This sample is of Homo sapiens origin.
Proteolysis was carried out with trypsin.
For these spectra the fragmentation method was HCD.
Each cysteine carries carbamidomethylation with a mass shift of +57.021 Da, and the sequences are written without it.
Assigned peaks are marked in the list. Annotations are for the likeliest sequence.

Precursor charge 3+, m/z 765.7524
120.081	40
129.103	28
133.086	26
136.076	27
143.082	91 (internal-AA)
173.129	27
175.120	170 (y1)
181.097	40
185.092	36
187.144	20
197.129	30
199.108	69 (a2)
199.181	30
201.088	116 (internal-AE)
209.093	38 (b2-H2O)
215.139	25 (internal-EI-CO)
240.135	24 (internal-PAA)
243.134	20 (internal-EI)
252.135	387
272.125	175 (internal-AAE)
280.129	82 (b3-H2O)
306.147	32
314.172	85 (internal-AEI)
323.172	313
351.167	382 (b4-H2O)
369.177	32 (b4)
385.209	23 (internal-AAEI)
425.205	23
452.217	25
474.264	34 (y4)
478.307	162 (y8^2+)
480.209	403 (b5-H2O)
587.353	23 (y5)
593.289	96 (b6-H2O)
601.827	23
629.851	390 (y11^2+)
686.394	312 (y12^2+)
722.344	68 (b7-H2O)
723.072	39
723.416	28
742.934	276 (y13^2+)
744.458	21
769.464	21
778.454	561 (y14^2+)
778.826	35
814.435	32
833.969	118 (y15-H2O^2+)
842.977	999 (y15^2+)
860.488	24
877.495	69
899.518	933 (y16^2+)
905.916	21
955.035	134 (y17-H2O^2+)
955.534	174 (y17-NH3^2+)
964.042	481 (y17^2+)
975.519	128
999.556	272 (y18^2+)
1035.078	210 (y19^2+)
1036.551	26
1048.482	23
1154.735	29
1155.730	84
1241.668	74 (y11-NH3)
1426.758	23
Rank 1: EPAAEIEALLGMDLVRLGLER, almost certain
Elemental formula: C100H171N27O32S | Monoisotopic mass: 2294.2304 Da | Precursor mass error: +2.2 ppm | Protein match: Secernin-1 (SCRN1, Q12765) | Protein positions: 99-119 | Organism: Homo sapiens | Observed mass: 2294.235 Da